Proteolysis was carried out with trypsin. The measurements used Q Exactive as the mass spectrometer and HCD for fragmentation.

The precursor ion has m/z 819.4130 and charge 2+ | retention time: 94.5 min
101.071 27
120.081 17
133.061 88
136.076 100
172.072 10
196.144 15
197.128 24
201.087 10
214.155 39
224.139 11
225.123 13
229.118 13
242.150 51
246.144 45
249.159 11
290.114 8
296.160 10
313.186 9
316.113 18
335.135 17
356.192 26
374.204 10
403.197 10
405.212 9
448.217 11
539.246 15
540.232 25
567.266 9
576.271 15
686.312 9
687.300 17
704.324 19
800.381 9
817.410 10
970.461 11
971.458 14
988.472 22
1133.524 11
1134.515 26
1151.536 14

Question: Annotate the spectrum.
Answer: 136.076 is immonium Y, 133.061 is y1, 242.150 is b2, 246.144 is y2, 214.155 is a2, 101.071 is a1, 1134.515 is b10-NH3, 356.192 is y3-H2O, 540.232 is b5-NH3, 988.472 is b9, 704.324 is b6, 316.113 is AED internal, 120.081 is immonium F, 335.135 is GNY internal, 687.300 is b6-NH3, 539.246 is b5-H2O, 1151.536 is b10, 971.458 is b9-H2O iso1, 229.118 is y2-NH3, 225.123 is b2-NH3, 1133.524 is b10-H2O, 970.461 is b9-H2O, 224.139 is b2-H2O, 448.217 is LGNY internal, 201.087 is AE internal, 296.160 is b3-NH3, 172.072 is GN internal, 374.204 is y3, 817.410 is b7, 313.186 is b3, 405.212 is YIQ internal, 800.381 is b7-NH3, 686.312 is b6-H2O

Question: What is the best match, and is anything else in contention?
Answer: QLAEDFLGNYIQIN
Confidence: 0.99
Lower-ranked matches: none

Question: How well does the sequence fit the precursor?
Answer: With a calculated m/z of 819.4121, the error comes to +1.1 ppm.

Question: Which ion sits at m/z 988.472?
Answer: The m/z 988.472 peak is b9, meaning the first 9 residues (QLAEDFLGN), charge 1+.